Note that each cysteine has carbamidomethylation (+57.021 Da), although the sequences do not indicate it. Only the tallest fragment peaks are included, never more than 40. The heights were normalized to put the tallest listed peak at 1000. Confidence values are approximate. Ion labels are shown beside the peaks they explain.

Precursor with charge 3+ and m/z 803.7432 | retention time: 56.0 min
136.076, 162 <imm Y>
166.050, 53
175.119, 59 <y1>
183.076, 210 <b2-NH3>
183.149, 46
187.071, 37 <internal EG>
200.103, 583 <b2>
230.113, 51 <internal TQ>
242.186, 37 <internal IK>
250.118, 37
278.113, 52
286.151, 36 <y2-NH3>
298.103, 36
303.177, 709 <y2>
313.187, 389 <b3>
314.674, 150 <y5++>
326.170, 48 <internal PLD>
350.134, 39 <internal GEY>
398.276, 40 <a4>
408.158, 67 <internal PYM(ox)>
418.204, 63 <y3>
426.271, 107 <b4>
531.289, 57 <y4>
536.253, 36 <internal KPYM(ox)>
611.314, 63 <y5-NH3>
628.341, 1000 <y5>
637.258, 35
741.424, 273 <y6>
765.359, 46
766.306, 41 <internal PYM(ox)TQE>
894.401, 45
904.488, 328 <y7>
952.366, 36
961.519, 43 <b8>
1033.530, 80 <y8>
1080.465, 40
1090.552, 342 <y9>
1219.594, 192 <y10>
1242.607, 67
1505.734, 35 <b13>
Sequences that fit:
1. AQLIKPYM(ox)TQEGEYLPLDQR (prob. 0.99)
Modified residues: oxidation on M8
Chemical formula: C107H169N27O34S
Calculated mass: 2408.2046 Da
Backbone bonds with an ion: 14 of 19
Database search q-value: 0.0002
Observed mass: 2408.208 Da

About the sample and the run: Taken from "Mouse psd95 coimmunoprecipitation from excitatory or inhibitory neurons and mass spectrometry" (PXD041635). The biological source of the sample is Mus musculus. Experimental condition: genotype: PSD95-GFP knock-in, Cre in vGAT inhibitory neurons; neuron type: inhibitory; extract: GFP nanobody pull-down of PSD95 complexes. Protease: trypsin. Peptides were fragmented with HCD and the spectra were recorded on LTQ.